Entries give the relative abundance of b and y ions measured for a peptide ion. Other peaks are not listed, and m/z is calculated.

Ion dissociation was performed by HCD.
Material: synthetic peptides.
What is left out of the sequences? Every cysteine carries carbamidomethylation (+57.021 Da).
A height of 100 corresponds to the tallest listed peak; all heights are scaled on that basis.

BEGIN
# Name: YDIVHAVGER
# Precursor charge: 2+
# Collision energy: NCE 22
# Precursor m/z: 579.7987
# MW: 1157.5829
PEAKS
175.119 31 (y1)
279.098 8 (b2)
334.677 35 (y6++)
361.183 23 (y3)
384.212 36 (y7++)
392.182 51 (b3)
440.754 68 (y8++)
460.251 29 (y4)
491.250 24 (b4)
498.267 9 (y9++)
531.289 57 (y5)
628.309 26 (b5)
668.347 100 (y6)
699.346 16 (b6)
767.416 41 (y7)
798.414 21 (b7)
984.479 24 (b9)
END

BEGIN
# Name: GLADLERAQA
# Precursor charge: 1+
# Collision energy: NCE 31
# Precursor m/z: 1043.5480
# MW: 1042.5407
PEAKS
242.150 4 (b3)
357.177 10 (b4)
445.252 24 (y4)
470.261 8 (b5)
574.294 5 (y5)
599.304 6 (b6)
687.378 100 (y6)
755.405 21 (b7)
802.405 6 (y7)
826.442 8 (b8)
954.500 15 (b9)
END

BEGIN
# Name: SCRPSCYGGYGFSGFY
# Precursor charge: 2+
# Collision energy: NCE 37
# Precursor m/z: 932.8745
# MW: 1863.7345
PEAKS
182.081 83 (y1)
248.070 30 (b2)
329.150 69 (y2)
386.171 4 (y3)
404.171 98 (b3)
473.203 2 (y4)
484.689 6 (b8++)
501.224 7 (b4)
513.200 16 (b9++)
588.256 17 (b5)
594.732 7 (b10++)
623.242 17 (b11++)
696.777 3 (b12++)
748.286 24 (b6)
842.338 5 (b15++)
911.350 26 (b7)
968.371 33 (b8)
1025.393 100 (b9)
1188.456 33 (b10)
1245.478 86 (b11)
1364.525 91 (y12)
1392.546 11 (b12)
1461.578 2 (y13)
1479.578 8 (b13)
1536.599 22 (b14)
END

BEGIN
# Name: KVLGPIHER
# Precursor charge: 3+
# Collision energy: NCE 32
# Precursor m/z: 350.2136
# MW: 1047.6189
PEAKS
175.119 76 (y1)
221.114 15 (y3++)
228.171 5 (b2)
277.656 5 (y4++)
304.162 33 (y2)
326.182 28 (y5++)
354.693 44 (y6++)
398.276 13 (b4)
411.235 8 (y7++)
441.220 100 (y3)
554.305 37 (y4)
651.357 20 (y5)
708.379 67 (y6)
821.463 10 (y7)
END

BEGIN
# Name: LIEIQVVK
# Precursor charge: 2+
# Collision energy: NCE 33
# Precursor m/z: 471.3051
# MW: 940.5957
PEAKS
147.113 15 (y1)
227.175 23 (b2)
246.181 9 (y2)
345.250 10 (y3)
356.218 5 (b3)
473.308 9 (y4)
586.392 21 (y5)
715.435 100 (y6)
828.519 21 (y7)
END

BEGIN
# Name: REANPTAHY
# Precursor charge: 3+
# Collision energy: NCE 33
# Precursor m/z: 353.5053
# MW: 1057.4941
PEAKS
182.081 57 (y1)
286.151 96 (b2)
294.642 19 (y5++)
319.140 84 (y2)
357.188 100 (b3)
390.177 28 (y3)
471.231 73 (b4)
491.225 37 (y4)
588.278 29 (y5)
END

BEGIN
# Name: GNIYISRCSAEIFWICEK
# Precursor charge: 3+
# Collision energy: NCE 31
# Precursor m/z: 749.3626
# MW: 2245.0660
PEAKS
147.113 38 (y1)
172.072 96 (b2)
276.155 15 (y2)
285.156 54 (b3)
436.186 99 (y3)
441.713 12 (y6++)
448.219 14 (b4)
549.270 68 (y4)
626.293 11 (b11++)
682.835 5 (b12++)
735.349 81 (y5)
799.876 6 (y12++)
843.392 38 (y13++)
882.418 95 (y6)
899.934 68 (y14++)
981.466 100 (y15++)
995.502 24 (y7)
1038.008 23 (y16++)
1051.499 5 (b9)
1122.536 12 (b10)
1124.544 13 (y8)
1251.579 46 (b11)
1364.663 11 (b12)
1511.731 4 (b13)
END

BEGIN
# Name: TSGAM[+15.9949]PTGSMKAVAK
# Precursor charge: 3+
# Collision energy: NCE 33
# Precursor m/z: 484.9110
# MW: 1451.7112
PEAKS
147.113 21 (y1)
189.087 35 (b2)
218.150 22 (y2)
246.108 7 (b3)
317.146 7 (b4)
317.218 5 (y3)
324.199 1 (y6++)
367.715 2 (y7++)
388.255 11 (y4)
396.226 4 (y8++)
446.750 9 (y9++)
495.276 100 (y10++)
516.350 8 (y5)
561.234 1 (b6)
568.794 32 (y11++)
604.312 7 (y12++)
618.292 1 (b13++)
632.823 22 (y13++)
653.810 1 (b14++)
676.339 16 (y14++)
734.423 6 (y7)
791.444 29 (y8)
892.492 15 (y9)
989.545 88 (y10)
1136.580 1 (y11)
END

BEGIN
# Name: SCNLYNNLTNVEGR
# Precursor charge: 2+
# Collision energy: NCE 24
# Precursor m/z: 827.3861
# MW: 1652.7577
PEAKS
175.119 9 (y1)
232.140 27 (y2)
248.070 42 (b2)
361.183 26 (y3)
362.113 35 (b3)
460.251 14 (y4)
475.197 32 (b4)
574.294 27 (y5)
638.260 7 (b5)
675.342 44 (y6)
788.426 14 (y7)
866.346 6 (b7)
902.469 29 (y8)
979.430 11 (b8)
1016.512 74 (y9)
1179.575 100 (y10)
1292.659 18 (y11)
1293.589 11 (b11)
1406.702 25 (y12)
END